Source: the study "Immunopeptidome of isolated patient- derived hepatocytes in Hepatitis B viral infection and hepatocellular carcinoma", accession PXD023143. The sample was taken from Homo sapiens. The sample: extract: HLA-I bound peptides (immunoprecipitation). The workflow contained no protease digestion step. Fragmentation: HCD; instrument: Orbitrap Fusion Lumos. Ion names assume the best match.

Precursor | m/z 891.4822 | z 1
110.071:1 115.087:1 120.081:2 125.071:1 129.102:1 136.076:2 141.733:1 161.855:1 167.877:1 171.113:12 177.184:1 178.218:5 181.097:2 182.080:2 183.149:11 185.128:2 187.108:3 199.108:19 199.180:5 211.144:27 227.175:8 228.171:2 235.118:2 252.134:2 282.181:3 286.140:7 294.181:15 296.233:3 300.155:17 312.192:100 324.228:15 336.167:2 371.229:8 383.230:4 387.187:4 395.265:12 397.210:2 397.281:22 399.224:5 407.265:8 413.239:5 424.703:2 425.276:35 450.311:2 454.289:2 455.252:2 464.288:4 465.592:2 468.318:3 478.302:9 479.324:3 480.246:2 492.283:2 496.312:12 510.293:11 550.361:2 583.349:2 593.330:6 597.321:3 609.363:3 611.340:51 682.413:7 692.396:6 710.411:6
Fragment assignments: b3 at 312.19, b6 at 611.34, b4 at 425.28, int(PL) at 211.14, a4 at 397.28, b2 at 199.11, int(IAD) at 300.16, int(PLI) at 324.23, b5 at 496.31, a2 at 171.11, int(PLIA) at 395.27, int(PLIAD) at 510.29, int(PL-28) at 183.15, b5-18 at 478.30, b4-18 at 407.27, int(LI) at 227.18, int(ADV) at 286.14, a7 at 682.41, b7 at 710.41, b6-18 at 593.33, b7-18 at 692.40, int(LIAD) at 413.24, int(LI-28) at 199.18, int(IADV) at 399.22, int(PLIADV) at 609.36, a5 at 468.32, int(IA) at 185.13, imm(Y) at 136.08, a6 at 583.35, y1 at 182.08
Call: TPLIADVY
Confidence: near certain
Other candidates: none close
Molecular formula: C42H66N8O13
Precursor mass error: -0.0 ppm
Intensity explained: 82%
Cleavages seen: 6 of 7
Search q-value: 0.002
Measured neutral mass: 890.475 Da
Residues whose order the peaks leave open: T1-P2